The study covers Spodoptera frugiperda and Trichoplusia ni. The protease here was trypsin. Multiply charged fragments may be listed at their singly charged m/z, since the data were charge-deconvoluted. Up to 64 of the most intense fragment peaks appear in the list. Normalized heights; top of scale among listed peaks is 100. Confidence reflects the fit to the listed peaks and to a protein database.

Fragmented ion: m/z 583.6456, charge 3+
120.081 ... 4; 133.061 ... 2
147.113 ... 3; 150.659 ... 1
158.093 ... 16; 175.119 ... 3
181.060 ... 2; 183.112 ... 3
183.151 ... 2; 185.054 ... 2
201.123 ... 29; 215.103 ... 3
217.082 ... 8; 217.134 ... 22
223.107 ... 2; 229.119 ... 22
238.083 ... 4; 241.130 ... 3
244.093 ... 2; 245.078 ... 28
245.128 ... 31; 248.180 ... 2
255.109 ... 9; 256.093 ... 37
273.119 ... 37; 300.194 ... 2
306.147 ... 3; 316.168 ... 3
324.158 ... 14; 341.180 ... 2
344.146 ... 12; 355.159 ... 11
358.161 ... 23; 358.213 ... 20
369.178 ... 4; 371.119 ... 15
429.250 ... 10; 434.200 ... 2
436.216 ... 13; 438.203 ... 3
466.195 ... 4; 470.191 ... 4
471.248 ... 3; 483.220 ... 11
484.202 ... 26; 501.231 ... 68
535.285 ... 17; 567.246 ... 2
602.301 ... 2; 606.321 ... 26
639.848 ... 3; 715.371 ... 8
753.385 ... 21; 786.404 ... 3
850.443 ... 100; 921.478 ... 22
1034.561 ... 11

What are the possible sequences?
DEIIPFLAPFAVSSSR
Assignment confidence: 0.99

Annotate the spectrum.
immonium F at 120.081 | y1-NH3 at 158.093 | y1 at 175.119 | a2 at 217.082 | b2 at 245.078 | y2-NH3 at 245.128 | internal APF at 316.168 | b3 at 358.161 | internal IPF at 358.213 | internal PFLA at 429.250 | y4 at 436.216 | b4 at 471.248 | y5 at 535.285 | y6 at 606.321 | y12^2+ at 639.848 | b6 at 715.371 | y7 at 753.385 | y8 at 850.443 | y9 at 921.478 | y10 at 1034.561

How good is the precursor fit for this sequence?
Since the calculated m/z is 583.6454, the error works out to +0.3 ppm.